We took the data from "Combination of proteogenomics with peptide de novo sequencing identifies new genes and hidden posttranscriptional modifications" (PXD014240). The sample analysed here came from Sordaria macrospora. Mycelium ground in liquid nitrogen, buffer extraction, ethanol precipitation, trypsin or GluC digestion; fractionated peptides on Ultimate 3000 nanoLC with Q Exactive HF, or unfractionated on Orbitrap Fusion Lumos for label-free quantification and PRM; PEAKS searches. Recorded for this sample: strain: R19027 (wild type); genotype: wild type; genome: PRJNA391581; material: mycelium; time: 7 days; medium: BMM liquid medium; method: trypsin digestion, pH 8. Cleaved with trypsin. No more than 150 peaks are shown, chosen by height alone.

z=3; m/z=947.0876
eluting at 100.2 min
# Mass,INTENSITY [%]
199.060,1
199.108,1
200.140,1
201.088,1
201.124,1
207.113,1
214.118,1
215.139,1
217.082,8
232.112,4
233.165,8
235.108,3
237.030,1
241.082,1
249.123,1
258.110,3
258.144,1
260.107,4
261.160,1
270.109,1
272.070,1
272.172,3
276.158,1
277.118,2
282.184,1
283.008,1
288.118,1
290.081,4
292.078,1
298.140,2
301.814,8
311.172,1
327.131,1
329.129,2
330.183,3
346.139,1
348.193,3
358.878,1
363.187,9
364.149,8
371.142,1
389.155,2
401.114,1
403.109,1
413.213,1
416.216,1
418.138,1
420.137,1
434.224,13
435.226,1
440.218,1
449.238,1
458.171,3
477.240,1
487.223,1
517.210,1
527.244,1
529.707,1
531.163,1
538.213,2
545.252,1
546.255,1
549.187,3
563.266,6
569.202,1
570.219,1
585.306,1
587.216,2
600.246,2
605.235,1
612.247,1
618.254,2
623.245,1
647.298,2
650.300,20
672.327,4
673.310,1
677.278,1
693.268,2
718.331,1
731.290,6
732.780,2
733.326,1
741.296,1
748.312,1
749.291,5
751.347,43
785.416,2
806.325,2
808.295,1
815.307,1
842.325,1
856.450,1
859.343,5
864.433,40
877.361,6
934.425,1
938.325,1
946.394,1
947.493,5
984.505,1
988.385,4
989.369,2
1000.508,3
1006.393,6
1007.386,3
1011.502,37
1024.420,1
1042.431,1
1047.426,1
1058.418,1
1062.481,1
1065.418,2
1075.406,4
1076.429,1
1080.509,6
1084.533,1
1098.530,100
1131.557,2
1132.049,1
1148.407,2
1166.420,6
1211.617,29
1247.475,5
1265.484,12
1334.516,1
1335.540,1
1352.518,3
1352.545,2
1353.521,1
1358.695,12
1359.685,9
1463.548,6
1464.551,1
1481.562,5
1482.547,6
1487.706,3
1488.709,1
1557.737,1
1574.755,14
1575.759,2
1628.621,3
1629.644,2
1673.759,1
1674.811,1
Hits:
1) EAKEC(+57.02)MQEC(+57.02)VSEFISFITSEASEK (99%)
Modifications: carbamidomethylation on C5 and carbamidomethylation on C9
Calculated monoisotopic mass: 2838.2398 Da
Precursor error: +0.4 ppm
Bond coverage: 19 of 23
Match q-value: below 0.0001
Source protein: Transcription factor CBF/NF-Y/archaeal histone domain-containing protein (SMACR_04862, A0A8S8ZU11)
Residues: 72-95
Stretches of unproven order: E1-A2, K3-C5, E23-K24
Annotation: 276.158 is y2, 363.187 is y3, 434.224 is y4, 563.266 is y5, 650.300 is y6, 751.347 is y7, 864.433 is y8, 1011.502 is y9, 1098.530 is y10, 1211.617 is y11, 1358.695 is y12, 1487.706 is y13, 1574.755 is y14, 201.088 is b2, 618.254 is b5, 749.291 is b6, 877.361 is b7, 1006.393 is b8, 1166.420 is b9, 1265.484 is b10, 1352.518 is b11, 1481.562 is b12, 741.296 is b12^2, 1628.621 is b13, 258.144 is y2-18, 416.216 is y4-18, 545.252 is y5-18, 733.326 is y7-18, 1080.509 is y10-18, 1557.737 is y14-17, 311.172 is b3-18, 440.218 is b4-18, 600.246 is b5-18, 731.290 is b6-18, 859.343 is b7-18, 988.385 is b8-18, 989.369 is b8-17, 1148.407 is b9-18, 1247.475 is b10-18, 1334.516 is b11-18, 1463.548 is b12-18, 732.780 is b12-17^2, 806.325 is b13-17^2, 200.140 is int. AK, 201.124 is int. IS, 207.113 is int. SF-28, 215.139 is int. IT, 217.082 is int. SE, 232.112 is int. MQ-28, 233.165 is int. FI-28, 235.108 is int. SF, 249.123 is int. EF-28, 258.110 is int. QE, 260.107 is int. MQ, 261.160 is int. FI, 270.109 is int. SEA-18, 272.070 is int. EC(+57.02)-18, 277.118 is int. EF, 288.118 is int. SEA, 290.081 is int. EC(+57.02), 292.078 is int. C(+57.02)M, 330.183 is int. FIS-18, 346.139 is int. SEF-18, 348.193 is int. FIS, 364.149 is int. SEF, 418.138 is int. QEC(+57.02), 420.137 is int. C(+57.02)MQ, 449.238 is int. SFIT, 517.210 is int. QEC(+57.02)V, 435.226 is y4 isotope, 546.255 is y5-18 isotope, 1353.521 is b11 isotope, 1464.551 is b12-18 isotope, 1488.709 is y13 isotope, 1575.759 is y14 isotope